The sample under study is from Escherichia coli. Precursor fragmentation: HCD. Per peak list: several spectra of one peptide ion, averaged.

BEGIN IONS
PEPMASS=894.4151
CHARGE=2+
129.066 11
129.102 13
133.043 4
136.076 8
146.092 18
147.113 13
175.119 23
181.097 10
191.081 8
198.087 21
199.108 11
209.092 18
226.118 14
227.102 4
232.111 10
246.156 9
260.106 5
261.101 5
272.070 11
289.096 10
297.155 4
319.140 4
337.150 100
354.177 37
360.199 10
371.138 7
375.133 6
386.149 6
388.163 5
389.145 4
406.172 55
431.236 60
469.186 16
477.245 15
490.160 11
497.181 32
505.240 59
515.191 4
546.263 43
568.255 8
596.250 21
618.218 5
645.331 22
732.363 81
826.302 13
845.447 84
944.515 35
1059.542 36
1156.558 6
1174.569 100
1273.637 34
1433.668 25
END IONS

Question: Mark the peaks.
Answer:
- 133.04: Imm-C(cam)
- 175.12: y_1
- 199.11: a_2
- 209.09: b_2-H2O
- 226.12: PQ internal
- 227.10: b_2
- 232.11: C[+57.0215]V-CO internal
- 246.16: y_2
- 260.11: C[+57.0215]V internal
- 261.10: QC[+57.0215]-CO internal
- 289.10: QC[+57.0215] internal
- 337.15: b_3-H2O
- 360.20: y_3
- 375.13: C[+57.0215]VD internal
- 386.15: PQC[+57.0215] internal
- 388.16: QC[+57.0215]V internal
- 431.24: y_4
- 490.16: C[+57.0215]VDD internal
- 497.18: b_4-H2O
- 515.19: b_4
- 546.26: y_5
- 596.25: b_5-H2O
- 645.33: y_6
- 732.36: y_7
- 826.30: b_7-H2O
- 845.45: y_8
- 944.52: y_9
- 1059.54: y_10
- 1156.56: y_11-H2O
- 1174.57: y_11
- 1273.64: y_12
- 1433.67: y_13

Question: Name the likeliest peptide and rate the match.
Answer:
  EPQC[+57.0215]VDDVLSVDANAR, probability 0.99

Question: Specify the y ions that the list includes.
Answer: y1, y2, y3, y4, y5, y6, y7, y8, y9, y10, y11, y12 and y13.

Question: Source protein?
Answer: 1-deoxy-D-xylulose 5-phosphate reductoisomerase (dxr, P45568), residues 371 to 386.

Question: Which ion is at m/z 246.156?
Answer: The ion observed at m/z 246.156 is y_2. It represents the last 2 residues (AR), charge 1+.